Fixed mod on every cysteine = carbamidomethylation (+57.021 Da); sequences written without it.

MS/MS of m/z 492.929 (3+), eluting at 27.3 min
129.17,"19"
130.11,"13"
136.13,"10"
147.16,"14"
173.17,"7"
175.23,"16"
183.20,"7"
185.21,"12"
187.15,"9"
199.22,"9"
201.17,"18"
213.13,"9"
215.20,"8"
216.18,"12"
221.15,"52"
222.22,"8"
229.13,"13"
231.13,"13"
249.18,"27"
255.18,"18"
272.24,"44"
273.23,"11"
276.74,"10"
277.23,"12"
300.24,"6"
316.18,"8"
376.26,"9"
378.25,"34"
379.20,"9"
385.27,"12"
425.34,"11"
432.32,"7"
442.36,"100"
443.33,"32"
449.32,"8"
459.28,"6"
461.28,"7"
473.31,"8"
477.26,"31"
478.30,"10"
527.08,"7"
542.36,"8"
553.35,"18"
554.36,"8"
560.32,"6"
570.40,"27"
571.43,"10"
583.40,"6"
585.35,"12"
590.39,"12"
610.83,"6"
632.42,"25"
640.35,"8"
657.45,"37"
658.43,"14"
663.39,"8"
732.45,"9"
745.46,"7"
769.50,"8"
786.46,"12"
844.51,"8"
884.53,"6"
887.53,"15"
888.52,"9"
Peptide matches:
* TFEVITESQGIPR | 99%
Formula: C65H105N17O22 | Explained intensity: 61% | Protein match: A-type ATP synthase subunit I (Nmar_1693, A9A2R2) | Location: 338-350 | Protein's organism: Nitrosopumilus maritimus | Observed mass: 1475.765 Da | Order not fixed by the main ion series: T1-F2
Assignments: 442.36: y4, 221.15: a2, 272.24: y2, 657.45: y6, 378.25: b3, 443.33: y4 13C, 477.26: b4, 249.18: b2, 570.40: y5, 255.18: y2-17, 553.35: y5-17, 175.23: y1, 887.53: y8, 658.43: y6 13C, 786.46: y7, 590.39: b5, 385.27: y3, 425.34: y4-17, 478.30: b4 13C, 571.43: y5 13C, 379.20: b3 13C, 888.52: y8 13C, 449.32: a4, 554.36: y5-17 13C, 769.50: y7-17, 459.28: b4-18

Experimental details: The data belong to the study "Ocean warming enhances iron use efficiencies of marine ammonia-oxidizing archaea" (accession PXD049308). The sample was prepared from Nitrosopumilus maritimus SCM1. Experimental condition: strain: SCM1; material: whole cells; medium: trace metal clean medium with 1 mM ammonia. Proteins were digested with trypsin. The peptides were measured on Orbitrap Fusion. MS2 resolution: low (0.5 m/z tolerance).